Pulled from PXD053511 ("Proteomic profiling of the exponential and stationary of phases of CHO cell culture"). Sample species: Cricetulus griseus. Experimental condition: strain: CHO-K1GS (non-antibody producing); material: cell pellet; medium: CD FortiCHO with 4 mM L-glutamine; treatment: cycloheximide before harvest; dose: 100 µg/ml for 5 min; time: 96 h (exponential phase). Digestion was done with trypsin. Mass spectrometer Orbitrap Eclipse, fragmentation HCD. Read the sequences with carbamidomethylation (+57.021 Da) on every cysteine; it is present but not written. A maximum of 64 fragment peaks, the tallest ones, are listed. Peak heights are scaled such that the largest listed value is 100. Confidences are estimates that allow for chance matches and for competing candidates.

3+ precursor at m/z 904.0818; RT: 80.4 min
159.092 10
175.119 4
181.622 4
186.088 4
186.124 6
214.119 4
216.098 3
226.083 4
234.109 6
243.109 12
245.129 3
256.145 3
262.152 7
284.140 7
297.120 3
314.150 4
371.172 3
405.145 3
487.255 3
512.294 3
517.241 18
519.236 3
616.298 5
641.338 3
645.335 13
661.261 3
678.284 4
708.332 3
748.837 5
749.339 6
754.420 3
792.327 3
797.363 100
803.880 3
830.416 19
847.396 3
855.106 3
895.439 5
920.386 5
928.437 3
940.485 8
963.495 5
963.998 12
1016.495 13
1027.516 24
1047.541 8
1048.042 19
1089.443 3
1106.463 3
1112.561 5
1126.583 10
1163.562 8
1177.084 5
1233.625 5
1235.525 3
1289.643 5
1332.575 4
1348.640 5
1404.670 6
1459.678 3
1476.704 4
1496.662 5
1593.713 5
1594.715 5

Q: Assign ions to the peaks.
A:
- y2, 234.109
- y4, 517.241
- y5, 645.335
- y7, 830.416
- y8, 1016.495
- y9, 1163.562
- y11, 1348.640
- y12, 1476.704
- b2, 243.109
- b6, 678.284
- b7, 792.327
- b8, 920.386
- b9, 1106.463
- y2-18, 216.098
- y12-17, 1459.678
- b2-17, 226.083
- b6-17, 661.261
- b9-17, 1089.443
- internal-PWS, 371.172
- internal-GQFW, 519.236
- imm. W, 159.092

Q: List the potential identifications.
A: NQSQGYNQWQQGQFWGQKPWSQ
P(correct): 99%

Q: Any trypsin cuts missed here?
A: None.

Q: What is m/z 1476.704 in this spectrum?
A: The ion y12 accounts for m/z 1476.704: the last 12 residues (QGQFWGQKPWSQ), charge 1+.

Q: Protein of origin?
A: Heterogeneous nuclear ribonucleoprotein U (Hnrnpu, A0A8C2MT42), residues 787 to 808; the same sequence is also encoded elsewhere (other genes: 1).